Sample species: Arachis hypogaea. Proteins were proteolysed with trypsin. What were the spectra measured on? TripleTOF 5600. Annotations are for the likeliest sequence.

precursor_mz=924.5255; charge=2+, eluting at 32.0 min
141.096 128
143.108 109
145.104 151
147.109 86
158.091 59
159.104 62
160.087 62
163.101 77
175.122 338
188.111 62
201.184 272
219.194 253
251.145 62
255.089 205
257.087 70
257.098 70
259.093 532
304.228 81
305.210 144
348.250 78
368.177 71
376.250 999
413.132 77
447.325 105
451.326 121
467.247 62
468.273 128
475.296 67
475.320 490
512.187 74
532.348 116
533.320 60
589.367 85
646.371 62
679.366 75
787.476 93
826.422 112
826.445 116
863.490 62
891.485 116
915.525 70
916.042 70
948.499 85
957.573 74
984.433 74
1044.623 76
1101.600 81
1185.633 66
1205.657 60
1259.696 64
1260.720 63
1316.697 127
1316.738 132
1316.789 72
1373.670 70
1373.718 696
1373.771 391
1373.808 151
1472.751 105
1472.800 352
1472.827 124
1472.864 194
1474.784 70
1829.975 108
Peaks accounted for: y1 = 175.122 | y7 = 787.476 | y9 = 957.573 | y10 = 1044.623 | y13 = 1259.696 | y14 = 1316.697 | y15 = 1373.718 | y16 = 1472.800 | b1 = 376.250 | b2 = 475.320 | b3 = 532.348 | b4 = 589.367 | b5 = 646.371 | b8 = 891.485 | b9 = 948.499 | b12 = 1205.657 | y1-NH3 = 158.091 | y12-NH3 = 1185.633 | a1 = 348.250 | a2 = 447.325 | a8 = 863.490 | prec-H2O²⁺ = 915.525
Candidate sequences:
1) (itraq8)-AVGGGTGSGLGSLLLER | 99%
Bonds covered: 11 of 16
Neutral mass: 1847.036 Da
Cleavage: one end was not made by the enzyme